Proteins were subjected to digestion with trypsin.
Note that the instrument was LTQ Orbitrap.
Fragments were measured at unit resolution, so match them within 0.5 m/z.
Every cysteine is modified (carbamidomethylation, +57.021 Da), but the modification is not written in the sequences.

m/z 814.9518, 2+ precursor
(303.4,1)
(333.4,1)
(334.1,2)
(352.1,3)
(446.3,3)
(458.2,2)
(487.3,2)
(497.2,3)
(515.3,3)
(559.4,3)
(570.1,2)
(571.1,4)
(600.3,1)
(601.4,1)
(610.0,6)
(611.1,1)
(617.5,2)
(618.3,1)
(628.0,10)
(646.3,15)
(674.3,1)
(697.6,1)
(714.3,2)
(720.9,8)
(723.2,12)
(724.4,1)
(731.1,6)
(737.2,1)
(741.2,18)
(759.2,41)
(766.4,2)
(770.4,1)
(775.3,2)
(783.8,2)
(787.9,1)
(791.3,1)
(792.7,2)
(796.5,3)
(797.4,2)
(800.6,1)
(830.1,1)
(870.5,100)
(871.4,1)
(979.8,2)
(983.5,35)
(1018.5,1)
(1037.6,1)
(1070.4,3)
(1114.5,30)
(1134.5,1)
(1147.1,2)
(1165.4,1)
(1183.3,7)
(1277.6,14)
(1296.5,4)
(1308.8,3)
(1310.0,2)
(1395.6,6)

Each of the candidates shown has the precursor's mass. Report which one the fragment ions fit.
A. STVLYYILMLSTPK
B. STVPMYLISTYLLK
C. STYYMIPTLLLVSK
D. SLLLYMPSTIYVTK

Answer: C
b and y ions matched in the spectrum: 1 for A, 3 for B, 16 for C and 2 for D.

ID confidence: 0.99
Interpreted peaks:
352.1,b3+
446.3,y4+
487.3,a4+
497.2,b4-H2O+
515.3,b4+
559.4,y5+
628.0,b5-H2O+
646.3,b5+
720.9,y12++
731.1,a6+
741.2,b6-H2O+
759.2,b6+
870.5,y8+
871.4,y8+ iso1
983.5,y9+
1070.4,b9+
1114.5,y10+
1183.3,b10+
1277.6,y11+
1296.5,b11+
1395.6,b12+